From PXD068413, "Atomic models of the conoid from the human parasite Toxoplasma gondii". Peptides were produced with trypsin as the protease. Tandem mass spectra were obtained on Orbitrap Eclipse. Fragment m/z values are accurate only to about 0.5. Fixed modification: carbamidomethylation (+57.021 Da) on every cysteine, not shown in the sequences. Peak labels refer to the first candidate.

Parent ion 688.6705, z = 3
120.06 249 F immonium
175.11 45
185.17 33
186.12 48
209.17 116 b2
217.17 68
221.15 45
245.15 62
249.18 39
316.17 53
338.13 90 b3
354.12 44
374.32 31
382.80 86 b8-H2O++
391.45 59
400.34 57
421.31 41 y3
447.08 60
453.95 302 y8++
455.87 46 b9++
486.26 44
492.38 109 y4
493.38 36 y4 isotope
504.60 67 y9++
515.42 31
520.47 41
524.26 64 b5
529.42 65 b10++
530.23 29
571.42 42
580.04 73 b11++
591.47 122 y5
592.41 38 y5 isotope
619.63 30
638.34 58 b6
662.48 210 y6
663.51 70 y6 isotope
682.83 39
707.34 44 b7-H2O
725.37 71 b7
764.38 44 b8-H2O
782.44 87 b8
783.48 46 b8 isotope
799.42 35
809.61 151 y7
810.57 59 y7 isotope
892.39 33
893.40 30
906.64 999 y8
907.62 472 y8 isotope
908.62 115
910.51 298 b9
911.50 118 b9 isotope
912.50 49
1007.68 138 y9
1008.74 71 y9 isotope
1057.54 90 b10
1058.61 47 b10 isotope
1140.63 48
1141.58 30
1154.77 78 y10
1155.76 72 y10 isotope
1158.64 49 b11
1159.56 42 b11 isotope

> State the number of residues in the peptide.
19 residues.

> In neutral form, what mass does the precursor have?
Take the m/z, subtract 1.00728, multiply what remains by 3, and you get 2062.990 Da.

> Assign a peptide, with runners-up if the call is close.
AHEADNSGQFTPFAVAVFR
Estimated confidence: 99%
Alternatives: n/a

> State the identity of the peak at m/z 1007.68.
The signal at m/z 1007.68 corresponds to y9, namely the last 9 residues (TPFAVAVFR), charge 1+.